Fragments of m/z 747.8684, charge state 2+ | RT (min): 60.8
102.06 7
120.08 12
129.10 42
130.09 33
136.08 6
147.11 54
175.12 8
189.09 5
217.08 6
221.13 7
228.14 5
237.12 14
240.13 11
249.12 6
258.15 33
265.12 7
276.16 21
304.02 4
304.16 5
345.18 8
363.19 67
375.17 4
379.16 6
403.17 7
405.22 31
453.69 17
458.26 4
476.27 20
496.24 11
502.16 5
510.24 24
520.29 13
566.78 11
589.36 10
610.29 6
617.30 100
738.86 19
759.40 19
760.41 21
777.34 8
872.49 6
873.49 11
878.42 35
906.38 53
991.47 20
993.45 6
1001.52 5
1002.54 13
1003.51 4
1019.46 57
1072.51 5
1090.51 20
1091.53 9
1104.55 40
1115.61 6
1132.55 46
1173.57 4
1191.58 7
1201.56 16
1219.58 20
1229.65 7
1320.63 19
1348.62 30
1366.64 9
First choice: FTRPN[Deamidated]C[Carbamidomethyl]ELLSEK 99%
Modified residues: deamidation on N5 and carbamidomethylation on C6 | Formula: C64H103N17O22S | Cleavages seen: 10 of 11 | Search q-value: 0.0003 | Protein match: S-ribosylhomocysteine lyase (ygaG, A0AAI8QHG8) | Observed mass: 1493.722 Da | Order taken from the database: F1-T2
Peaks accounted for: 102.06: E immonium, 120.08: F immonium, 129.10: y_1-H2O, 130.09: y_1-NH3, 147.11: y_1, 189.09: int(SE-CO), 217.08: int(SE), 221.13: a_2, 249.12: b_2, 258.15: y_2-H2O, 276.16: y_2, 345.18: y_3-H2O, 363.19: y_3, 403.17: int(C[Carbamidomethyl]EL), 405.22: b_3, 453.69: b_7++, 458.26: y_4-H2O, 476.27: y_4, 502.16: int(PN[Deamidated]C[Carbamidomethyl]E), 510.24: b_8++, 566.78: b_9++, 589.36: y_5, 610.29: b_10++, 617.30: b_5, 738.86: p-H2O++, 777.34: b_6, 878.42: y_7, 906.38: b_7, 991.47: a_8, 993.45: y_8, 1019.46: b_8, 1090.51: y_9, 1104.55: a_9, 1132.55: b_9, 1191.58: a_10, 1201.56: b_10-H2O, 1219.58: b_10, 1320.63: a_11, 1348.62: b_11

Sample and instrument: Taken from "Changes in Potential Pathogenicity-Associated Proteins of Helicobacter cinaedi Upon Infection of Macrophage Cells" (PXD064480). The biological source of the sample is Helicobacter cinaedi CCUG 18818 = ATCC BAA-847. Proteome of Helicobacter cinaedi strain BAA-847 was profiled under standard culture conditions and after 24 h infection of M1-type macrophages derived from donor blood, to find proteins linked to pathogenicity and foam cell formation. Recorded for this sample: strain: ATCC BAA-847. Proteins were cut into peptides with trypsin. Which instrument? Q Exactive HF.